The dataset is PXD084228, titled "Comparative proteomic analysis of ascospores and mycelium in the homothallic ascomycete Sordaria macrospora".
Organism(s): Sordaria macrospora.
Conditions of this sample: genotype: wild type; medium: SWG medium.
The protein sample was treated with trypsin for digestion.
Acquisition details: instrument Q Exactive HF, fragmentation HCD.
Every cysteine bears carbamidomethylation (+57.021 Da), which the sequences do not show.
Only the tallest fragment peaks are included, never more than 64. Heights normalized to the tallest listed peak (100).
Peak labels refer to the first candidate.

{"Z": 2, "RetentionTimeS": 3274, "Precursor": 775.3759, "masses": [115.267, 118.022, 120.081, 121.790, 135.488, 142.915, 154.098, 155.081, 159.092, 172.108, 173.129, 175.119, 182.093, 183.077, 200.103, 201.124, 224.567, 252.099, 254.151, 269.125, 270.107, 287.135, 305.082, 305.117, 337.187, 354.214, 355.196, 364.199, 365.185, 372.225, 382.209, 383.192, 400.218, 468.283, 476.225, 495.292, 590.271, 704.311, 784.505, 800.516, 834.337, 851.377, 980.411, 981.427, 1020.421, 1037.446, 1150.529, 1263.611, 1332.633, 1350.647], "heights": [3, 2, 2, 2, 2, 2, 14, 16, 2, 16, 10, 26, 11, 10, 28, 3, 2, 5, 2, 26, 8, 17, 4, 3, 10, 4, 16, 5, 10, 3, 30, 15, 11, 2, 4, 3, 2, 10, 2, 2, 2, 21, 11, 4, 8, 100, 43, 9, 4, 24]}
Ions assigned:
  175.119 y_1
  476.225 y_3
  590.271 y_4
  704.311 y_5
  851.377 y_6
  1037.446 y_8
  1150.529 y_9
  1263.611 y_10
  1350.647 y_11
  200.103 b_2
  287.135 b_3
  400.218 b_4
  1020.421 y_8-NH3
  1332.633 y_11-H2O
  182.093 b_2-H2O
  183.077 b_2-NH3
  269.125 b_3-H2O
  270.107 b_3-NH3
  382.209 b_4-H2O
  383.192 b_4-NH3
  495.292 b_5-H2O
  172.108 a_2
  372.225 a_4
  173.129 int SL-CO
  201.124 int SL
  120.081 imm(F)
  159.092 imm(W)
Assignment: QASLIGEFNNWDR [confident]
Formula: C68H100N20O22 | Theoretical neutral mass: 1548.7321 Da | Mass error: +3.3 ppm | Source protein: 1,4-alpha-glucan-branching enzyme (SMACR_04163, A0A8S8ZS78) | Position in protein: 97-109 | Species: Sordaria macrospora | Precursor neutral mass: 1548.737 Da